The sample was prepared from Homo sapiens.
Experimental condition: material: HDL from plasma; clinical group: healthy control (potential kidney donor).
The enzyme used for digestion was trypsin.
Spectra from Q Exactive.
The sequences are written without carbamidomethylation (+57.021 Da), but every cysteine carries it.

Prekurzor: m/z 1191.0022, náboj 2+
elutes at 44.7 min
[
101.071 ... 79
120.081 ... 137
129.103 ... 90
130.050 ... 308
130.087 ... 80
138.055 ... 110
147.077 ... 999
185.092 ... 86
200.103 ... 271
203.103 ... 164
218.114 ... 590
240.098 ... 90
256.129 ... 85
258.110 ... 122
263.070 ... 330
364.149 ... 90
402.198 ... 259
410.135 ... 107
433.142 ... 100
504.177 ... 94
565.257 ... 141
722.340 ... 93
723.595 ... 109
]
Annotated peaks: 147.077 -> y1 +Q; 218.114 -> y2 +A; 203.103 -> b2 +TT; 402.198 -> b4 +AQ; 565.257 -> b5 +Y; 130.050 -> y1-NH3; 200.103 -> y2-H2O; 185.092 -> b2-H2O; 256.129 -> b3-H2O; 263.070 -> internal-DM[+15.9949]; 364.149 -> internal-TFD; 410.135 -> internal-FDM[+15.9949]; 101.071 -> immonium Q; 120.081 -> immonium F
Interpretation: TTAQYYLDM[+15.9949]NTFTFDM[+15.9949]STAQ
Est. probability: 0.90
Chemical formula: C103H149N23O38S2 | Monoisotopic mass: 2379.9875 Da | Error: +1.0 ppm | Share of listed intensity explained: 80% | Cleavages seen: 5 of 19 | From protein: Uncharacterized protein C3orf85 (C3orf85, A0A1B0GTC6) | Position in protein: 71-90 | Species: Homo sapiens